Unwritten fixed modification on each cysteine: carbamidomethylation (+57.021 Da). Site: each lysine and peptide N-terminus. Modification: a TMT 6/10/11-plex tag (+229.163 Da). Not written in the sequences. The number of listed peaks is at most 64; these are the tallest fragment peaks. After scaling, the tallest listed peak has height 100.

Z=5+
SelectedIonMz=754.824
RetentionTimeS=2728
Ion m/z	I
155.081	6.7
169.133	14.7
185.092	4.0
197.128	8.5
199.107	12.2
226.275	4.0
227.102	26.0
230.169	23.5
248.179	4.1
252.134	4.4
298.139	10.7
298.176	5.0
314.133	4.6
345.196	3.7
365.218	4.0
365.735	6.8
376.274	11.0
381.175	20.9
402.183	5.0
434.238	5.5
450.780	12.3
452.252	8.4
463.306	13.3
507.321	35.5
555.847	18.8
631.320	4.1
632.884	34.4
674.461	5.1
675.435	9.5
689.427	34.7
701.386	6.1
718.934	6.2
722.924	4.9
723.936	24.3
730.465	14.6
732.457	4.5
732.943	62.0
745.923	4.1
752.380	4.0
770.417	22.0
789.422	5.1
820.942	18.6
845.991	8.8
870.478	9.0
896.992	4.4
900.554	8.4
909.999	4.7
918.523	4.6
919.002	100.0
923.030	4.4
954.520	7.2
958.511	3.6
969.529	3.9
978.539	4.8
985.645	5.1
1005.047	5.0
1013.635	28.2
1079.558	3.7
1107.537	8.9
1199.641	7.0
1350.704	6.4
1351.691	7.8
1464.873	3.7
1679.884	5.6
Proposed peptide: SKPELPPGLSPEATAPVTPSRPEGGEPGLSK [confident, 99%]
Modified residues: only the fixed ones
Elemental formula: C159[13C]12H280N39[15N]3O52
Theoretical neutral mass: 3769.0870 Da
Cleavages seen: 18 of 30
Organism: Homo sapiens
Neutral mass: 3769.084 Da
Fragment annotation: y16²⁺ 919.002 | b10²⁺ 732.943 | b5²⁺ 507.321 | b9²⁺ 689.427 | b8²⁺ 632.884 | b5 1013.635 | int(PE) 227.102 | b10-H2O²⁺ 723.936 | intact tag 230.169 | y13²⁺ 770.417 | b6²⁺ 555.847 | y14²⁺ 820.942 | int(PV-CO) 169.133 | y5 730.465 | y2 463.306 | b4²⁺ 450.780 | int(TP) 199.107 | y1 376.274 | int(PEA) 298.139 | y15²⁺ 870.478 | b12²⁺ 845.991 | int(PV) 197.128 | b4 900.554 | int(PPGLS) 452.252 | y17²⁺ 954.520 | y10 1199.641 | y5²⁺ 365.735 | int(PG) 155.081 | b2 674.461 | a5 985.645 | int(LSP) 298.176 | y18²⁺ 1005.047 | y16-H2O²⁺ 909.999 | int(SPE) 314.133 | int(PPG) 252.134 | b14-H2O²⁺ 923.030 | int(LPPG) 365.218 | int(SP) 185.092 | b10 1464.873

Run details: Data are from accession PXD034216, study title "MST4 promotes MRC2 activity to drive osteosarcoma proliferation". Organism of origin: Homo sapiens. Recorded for this sample: strain: SaOS-2; material: osteosarcoma cells; tmt mix: MST4 overexpression and empty vector control, three replicates each. The proteins underwent trypsin digestion. Fragmentation by HCD; spectra measured on Orbitrap Fusion.